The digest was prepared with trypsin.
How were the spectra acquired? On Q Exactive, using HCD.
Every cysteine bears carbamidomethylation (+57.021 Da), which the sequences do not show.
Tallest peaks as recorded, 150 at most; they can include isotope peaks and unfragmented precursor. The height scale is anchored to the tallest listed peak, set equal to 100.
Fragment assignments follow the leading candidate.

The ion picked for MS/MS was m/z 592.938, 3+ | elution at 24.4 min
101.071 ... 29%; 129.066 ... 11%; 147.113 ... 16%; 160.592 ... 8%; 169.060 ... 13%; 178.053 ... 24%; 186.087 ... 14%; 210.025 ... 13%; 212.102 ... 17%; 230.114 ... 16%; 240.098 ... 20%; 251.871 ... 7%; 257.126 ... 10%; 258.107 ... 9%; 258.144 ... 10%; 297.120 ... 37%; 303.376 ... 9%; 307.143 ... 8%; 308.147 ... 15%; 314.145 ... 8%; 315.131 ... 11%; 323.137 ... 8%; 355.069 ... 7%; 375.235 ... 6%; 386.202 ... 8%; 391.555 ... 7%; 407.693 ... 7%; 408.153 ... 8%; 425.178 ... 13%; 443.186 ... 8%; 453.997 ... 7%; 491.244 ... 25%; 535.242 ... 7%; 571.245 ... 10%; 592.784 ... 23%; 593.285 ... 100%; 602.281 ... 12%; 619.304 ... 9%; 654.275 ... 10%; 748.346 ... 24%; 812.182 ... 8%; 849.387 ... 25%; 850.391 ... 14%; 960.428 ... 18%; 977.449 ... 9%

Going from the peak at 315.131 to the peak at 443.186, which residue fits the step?
The gap comes to 128.055. The residue that fits is glutamine (Q), residue mass 128.059.

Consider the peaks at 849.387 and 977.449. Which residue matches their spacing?
Here the gap is 128.062, a match for glutamine (Q) with its residue mass of 128.059.

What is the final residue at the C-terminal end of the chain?
It is lysine (K).

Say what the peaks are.
147.113 y1 +K; 491.244 y4 +SQE; 619.304 y5 +Q; 748.346 y6 +E; 849.387 y7 +T; 977.449 y8 +Q; 315.131 b3 +EGQ; 443.186 b4 +Q; 571.245 b5 +Q; 258.144 y2-18; 386.202 y3-18; 602.281 y5-17; 960.428 y8-17; 169.060 b2-18; 297.120 b3-18; 425.178 b4-18; 654.275 b6-18; 186.087 int. GQ; 212.102 int. QT-18; 230.114 int. QT; 240.098 int. EQ-18; 257.126 int. QQ; 258.107 int. EQ; 314.145 int. GQQ; 101.071 imm Q; 850.391 y7 M+1

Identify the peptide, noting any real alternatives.
EGQQQTQQTEQSQEK (99%)

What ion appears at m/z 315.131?
That's b3 at m/z 315.131, in other words the first 3 residues (EGQ), charge 1+.

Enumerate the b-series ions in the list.
b3, b4 and b5.

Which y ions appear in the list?
y1, y4, y5, y6, y7 and y8.